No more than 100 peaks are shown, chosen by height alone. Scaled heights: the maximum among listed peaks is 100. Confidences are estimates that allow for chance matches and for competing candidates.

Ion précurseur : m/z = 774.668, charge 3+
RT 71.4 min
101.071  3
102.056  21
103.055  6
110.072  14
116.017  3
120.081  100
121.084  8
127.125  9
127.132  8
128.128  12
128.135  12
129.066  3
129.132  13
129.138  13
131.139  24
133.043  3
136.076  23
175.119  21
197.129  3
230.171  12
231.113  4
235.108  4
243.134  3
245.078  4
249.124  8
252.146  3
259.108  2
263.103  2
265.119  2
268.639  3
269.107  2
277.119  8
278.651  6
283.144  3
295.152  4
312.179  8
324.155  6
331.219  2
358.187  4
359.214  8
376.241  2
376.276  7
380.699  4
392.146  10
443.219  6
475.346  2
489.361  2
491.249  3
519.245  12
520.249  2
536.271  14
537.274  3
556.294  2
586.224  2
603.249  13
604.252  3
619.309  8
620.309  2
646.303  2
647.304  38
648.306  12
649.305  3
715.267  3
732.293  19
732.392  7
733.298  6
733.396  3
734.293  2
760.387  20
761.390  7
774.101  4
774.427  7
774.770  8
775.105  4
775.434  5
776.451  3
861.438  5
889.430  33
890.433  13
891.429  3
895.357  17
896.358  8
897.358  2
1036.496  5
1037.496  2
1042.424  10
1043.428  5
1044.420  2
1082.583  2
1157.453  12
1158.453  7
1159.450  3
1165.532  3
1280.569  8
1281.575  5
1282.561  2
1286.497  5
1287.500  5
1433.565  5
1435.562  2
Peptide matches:
1. (tmt)-EC(cam)QLEFEDFYEC(cam)MHR (very strong)
Elemental formula: C97[13C]4H145N24[15N]O32S3
Theoretical neutral mass: 2320.9754 Da
Explained intensity: 85%
Bonds covered: 14 of 14
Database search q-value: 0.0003
Taxon: Oreochromis niloticus
Precursor neutral mass: 2320.982 Da
Peak assignments: 120.081 (imm F), 647.304 (b3), 889.430 (b5), 131.139 (reporter ion), 136.076 (imm Y), 175.119 (y1), 102.056 (imm E), 760.387 (b4), 732.293 (y5), 895.357 (y6), 110.072 (imm H), 129.132 (reporter ion), 603.249 (y4), 890.433 (b5 M+1), 129.138 (reporter ion), 1157.453 (y8), 519.245 (b2), 128.128 (reporter ion), 648.306 (b3 M+1), 230.171 (cleaved tag), 128.135 (reporter ion), 392.146 (internal FED), 1042.424 (y7), 127.125 (reporter ion), 619.309 (a3), 127.132 (reporter ion), 359.214 (b1), 1280.569 (b8), 312.179 (y2), 249.124 (internal EF-CO), 277.119 (internal EF), 896.358 (y6 M+1), 121.084 (imm F M+1), 1158.453 (y8 M+1), 761.390 (b4 M+1), 732.392 (a4), 443.219 (y3), 733.298 (y5 M+1), 1433.565 (y10), 1036.496 (b6), 1281.575 (b8 M+1), 1043.428 (y7 M+1), 861.438 (a5), 1286.497 (y9), 1287.500 (y9 M+1), 235.108 (internal DF-CO), 295.152 (y2-NH3), 245.078 (internal ED), 101.071 (imm Q), 649.305 (b3 M+2), 891.429 (b5 M+2), 243.134 (internal LE), 1159.450 (y8 M+2), 604.252 (y4 M+1), 715.267 (y5-NH3), 133.043 (imm C(cam)), 1165.532 (b7), 733.396 (a4 M+1), 491.249 (a2), 586.224 (y4-NH3), 259.108 (internal EF-H2O), 1037.496 (b6 M+1), 331.219 (a1), 897.358 (y6 M+2), 620.309 (a3 M+1), 520.249 (b2 M+1), 263.103 (internal DF), 269.107 (internal MH)

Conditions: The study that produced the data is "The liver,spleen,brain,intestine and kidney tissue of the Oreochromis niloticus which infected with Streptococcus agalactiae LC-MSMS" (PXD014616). The origin of the sample is Oreochromis niloticus niloticus. Conditions of this sample: fraction: 5. Enzyme used for proteolysis: trypsin. Mass spectrometer Q Exactive, fragmentation HCD.